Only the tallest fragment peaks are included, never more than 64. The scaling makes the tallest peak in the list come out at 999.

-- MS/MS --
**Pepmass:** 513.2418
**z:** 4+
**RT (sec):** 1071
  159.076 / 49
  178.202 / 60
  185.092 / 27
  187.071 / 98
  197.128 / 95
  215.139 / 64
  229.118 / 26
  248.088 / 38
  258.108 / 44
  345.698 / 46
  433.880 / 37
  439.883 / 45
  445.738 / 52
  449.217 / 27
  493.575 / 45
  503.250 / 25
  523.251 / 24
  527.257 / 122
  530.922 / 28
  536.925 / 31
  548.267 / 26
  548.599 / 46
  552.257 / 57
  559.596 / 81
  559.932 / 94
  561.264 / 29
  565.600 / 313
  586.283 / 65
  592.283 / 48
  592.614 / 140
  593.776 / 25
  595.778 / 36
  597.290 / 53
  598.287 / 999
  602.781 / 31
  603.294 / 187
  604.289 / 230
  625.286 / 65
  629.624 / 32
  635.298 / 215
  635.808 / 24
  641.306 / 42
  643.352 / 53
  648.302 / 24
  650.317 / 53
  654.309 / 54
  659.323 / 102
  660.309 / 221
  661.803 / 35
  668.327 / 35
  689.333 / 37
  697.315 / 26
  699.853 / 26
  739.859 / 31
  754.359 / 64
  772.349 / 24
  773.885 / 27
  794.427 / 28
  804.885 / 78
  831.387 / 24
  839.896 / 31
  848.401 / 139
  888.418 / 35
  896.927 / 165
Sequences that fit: {"AGEPSTGKDERNLGDKFND": "99%"}
Mods: none
Formula: C84H132N26O34
Calculated monoisotopic mass: 2048.9399 Da
Share of listed intensity explained: 47%
Backbone bonds with an ion: 10 of 18
Protein: Uncharacterized protein (LOC112290610, A0A2K1JN20)
Protein positions: 51-69
Precursor neutral mass: 2048.938 Da
Order taken from the database: G7-K8, E10-D15, K16-F17, N18-D19
Labelled peaks: 159.076 [TG internal] | 185.092 [PS internal] | 187.071 [GE internal] | 248.088 [y(2)] | 258.108 [b(3)] | 523.251 [y(4)] | 536.925 [y(14)^3+] | 586.283 [PSTGKD internal] | 595.778 [y(10)-NH3^2+] | 598.287 [y(16)^3+] | 604.289 [y(10)^2+] | 641.306 [y(17)^3+] | 660.309 [y(18)^3+] | 661.803 [y(11)^2+] | 754.359 [y(13)^2+] | 804.885 [y(14)^2+] | 848.401 [y(15)^2+] | 888.418 [y(16)-NH3^2+] | 896.927 [y(16)^2+]

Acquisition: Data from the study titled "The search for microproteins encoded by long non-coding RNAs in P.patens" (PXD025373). The sample was obtained from Physcomitrium patens. Endogenous peptide extraction as described previously; LC-MS/MS on a Q Exactive HF. Sample details: material: gametophore; extract: endogenous peptides. These are peptides measured without any protease digest. Spectra from Q Exactive HF, fragmentation method HCD.